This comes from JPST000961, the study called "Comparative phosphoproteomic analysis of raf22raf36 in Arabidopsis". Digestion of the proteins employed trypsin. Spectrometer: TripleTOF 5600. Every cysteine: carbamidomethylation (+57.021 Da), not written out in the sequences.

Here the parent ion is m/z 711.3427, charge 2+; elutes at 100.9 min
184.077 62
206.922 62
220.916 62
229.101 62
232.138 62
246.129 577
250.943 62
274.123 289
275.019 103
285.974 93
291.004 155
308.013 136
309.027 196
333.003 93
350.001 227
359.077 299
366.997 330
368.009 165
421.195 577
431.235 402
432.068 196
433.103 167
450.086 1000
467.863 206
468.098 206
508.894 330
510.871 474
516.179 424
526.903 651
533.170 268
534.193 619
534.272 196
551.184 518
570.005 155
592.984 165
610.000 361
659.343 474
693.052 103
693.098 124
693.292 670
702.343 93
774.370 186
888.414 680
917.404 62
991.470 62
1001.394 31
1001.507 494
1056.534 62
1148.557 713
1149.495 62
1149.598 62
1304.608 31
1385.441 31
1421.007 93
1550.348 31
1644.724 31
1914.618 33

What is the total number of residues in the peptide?
13 residues long.

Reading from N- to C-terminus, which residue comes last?
Arginine, written R.

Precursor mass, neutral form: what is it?
Using (m/z − 1.00728) × 2, the mass is 1420.671 Da.

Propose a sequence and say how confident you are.
CLFINDLDAGAGR
Estimated confidence: 0.99

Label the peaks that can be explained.
1148.557: y11
888.414: y9
246.129: a2
421.195: b3
1001.507: y10
659.343: y7
431.235: y5
274.123: b2
534.272: b4
774.370: y8
702.343: parent-H2O^2
232.138: y2
991.470: b8

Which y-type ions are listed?
y2, y5, y7, y8, y9, y10 and y11.

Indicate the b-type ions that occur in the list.
b2, b3, b4 and b8.